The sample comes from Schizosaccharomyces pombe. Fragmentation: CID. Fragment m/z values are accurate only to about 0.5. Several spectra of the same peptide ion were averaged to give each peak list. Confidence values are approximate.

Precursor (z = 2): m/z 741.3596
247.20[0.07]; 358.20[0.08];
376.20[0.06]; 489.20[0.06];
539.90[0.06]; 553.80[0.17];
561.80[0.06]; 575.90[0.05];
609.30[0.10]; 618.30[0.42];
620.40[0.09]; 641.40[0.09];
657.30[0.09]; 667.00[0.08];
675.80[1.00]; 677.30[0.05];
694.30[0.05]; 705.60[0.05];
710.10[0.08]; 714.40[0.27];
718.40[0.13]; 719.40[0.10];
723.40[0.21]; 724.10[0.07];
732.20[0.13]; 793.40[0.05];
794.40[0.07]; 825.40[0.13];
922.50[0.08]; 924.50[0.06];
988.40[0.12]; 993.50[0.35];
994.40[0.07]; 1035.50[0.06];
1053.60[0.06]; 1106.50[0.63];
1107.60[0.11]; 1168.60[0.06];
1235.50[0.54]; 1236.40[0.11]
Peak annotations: 247.20 y2+ +DL | 376.20 y3+ +E | 489.20 y4+ +L | 825.40 y7+ +HQA | 924.50 y8+ +V | 1053.60 y9+ +E | 1168.60 y10+ +D | 641.40 y11++ +L | 657.30 b6+ | 794.40 b7+ +H | 922.50 b8+ +Q | 993.50 b9+ +A | 1106.50 b10+ +L | 553.80 b10++ | 1235.50 b11+ +E | 618.30 b11++ | 675.80 b12++ +D | 358.20 y3-H2O+ | 1035.50 y9-H2O+ | 575.90 y10-H2O++ | 609.30 b11-H2O++ | 732.20 precursor-H2O++ | 994.40 b9+ isotope | 1107.60 b10+ isotope | 1236.40 b11+ isotope
Peptide matches:
1. AELDEVHQALEDL (almost certain)
Calculated mass: 1480.7046 Da | Explained intensity: 76% | Protein match: Tropomyosin (cdc8, Q02088) | Residues: 149-161 | Taxon: Schizosaccharomyces pombe | Residues whose order the peaks leave open: A1-E2